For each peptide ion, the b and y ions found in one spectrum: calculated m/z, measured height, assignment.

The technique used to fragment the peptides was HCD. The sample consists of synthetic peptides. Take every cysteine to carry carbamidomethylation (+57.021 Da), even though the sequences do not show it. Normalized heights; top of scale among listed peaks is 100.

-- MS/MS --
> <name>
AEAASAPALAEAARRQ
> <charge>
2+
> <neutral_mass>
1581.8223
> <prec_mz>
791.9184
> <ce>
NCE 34
Product m/z | I(rel) % | ion
147.076 | 13 | y1
201.087 | 50 | b2
272.124 | 70 | b3
303.178 | 12 | y2
343.161 | 20 | b4
430.193 | 14 | b5
457.762 | 3 | y8(2+)
459.279 | 2 | y3
501.230 | 9 | b6
541.807 | 53 | y10(2+)
577.325 | 20 | y11(2+)
601.353 | 23 | y5
620.841 | 17 | y12(2+)
656.360 | 18 | y13(2+)
669.320 | 3 | b8
691.879 | 100 | y14(2+)
718.884 | 10 | b15(2+)
730.395 | 4 | y6
756.400 | 11 | y15(2+)
801.433 | 9 | y7
914.517 | 4 | y8
985.554 | 6 | y9
1082.607 | 70 | y10
1153.644 | 12 | y11
1240.676 | 17 | y12
1311.713 | 4 | y13
1382.750 | 3 | y14

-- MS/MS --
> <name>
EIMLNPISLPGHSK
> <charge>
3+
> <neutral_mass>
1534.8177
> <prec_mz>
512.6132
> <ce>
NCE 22
Product m/z | I(rel) % | ion
147.113 | 1 | y1
234.145 | 2 | y2
243.134 | 10 | b2
263.143 | 9 | y5(2+)
319.685 | 2 | y6(2+)
363.201 | 1 | y7(2+)
468.269 | 66 | y9(2+)
525.278 | 100 | y5
525.291 | 100 | y10(2+)
581.833 | 47 | y11(2+)
601.301 | 12 | b5
638.362 | 9 | y6
647.353 | 53 | y12(2+)
698.354 | 6 | b6
725.394 | 57 | y7
838.478 | 2 | y8
935.531 | 14 | y9

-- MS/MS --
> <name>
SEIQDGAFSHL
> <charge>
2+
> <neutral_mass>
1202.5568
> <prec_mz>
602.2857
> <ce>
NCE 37
Product m/z | I(rel) % | ion
132.102 | 22 | y1
217.082 | 100 | b2
269.161 | 59 | y2
330.166 | 8 | b3
356.193 | 35 | y3
503.261 | 20 | y4
574.298 | 9 | y5
631.320 | 32 | y6
746.347 | 31 | y7
874.405 | 10 | y8
987.489 | 6 | y9

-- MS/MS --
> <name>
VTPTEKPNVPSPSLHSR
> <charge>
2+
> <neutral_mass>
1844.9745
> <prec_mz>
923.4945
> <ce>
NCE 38
Product m/z | I(rel) % | ion
175.119 | 3 | y1
201.123 | 2 | b2
262.151 | 3 | y2
399.210 | 4 | y3
659.865 | 8 | y12(2+)
696.379 | 7 | y6
823.436 | 10 | y15(2+)
880.464 | 63 | y8
979.532 | 3 | y9
1093.575 | 4 | y10
1190.628 | 100 | y11
1318.723 | 7 | y12

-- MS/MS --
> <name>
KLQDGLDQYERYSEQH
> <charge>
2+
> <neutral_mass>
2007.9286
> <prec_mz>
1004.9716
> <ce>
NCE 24
Product m/z | I(rel) % | ion
156.077 | 31 | y1
284.135 | 13 | y2
370.245 | 8 | b3
413.178 | 5 | y3
485.272 | 84 | b4
500.210 | 6 | y4
655.377 | 6 | b6
663.273 | 4 | y5
762.839 | 4 | y12(2+)
770.404 | 36 | b7
819.374 | 13 | y6
820.353 | 4 | y13(2+)
863.408 | 7 | b14(2+)
884.382 | 28 | y14(2+)
927.437 | 100 | b15(2+)
940.924 | 30 | y15(2+)
948.417 | 4 | y7
1190.569 | 5 | b10
1239.539 | 18 | y9
1346.670 | 3 | b11
1354.566 | 4 | y10
1524.671 | 10 | y12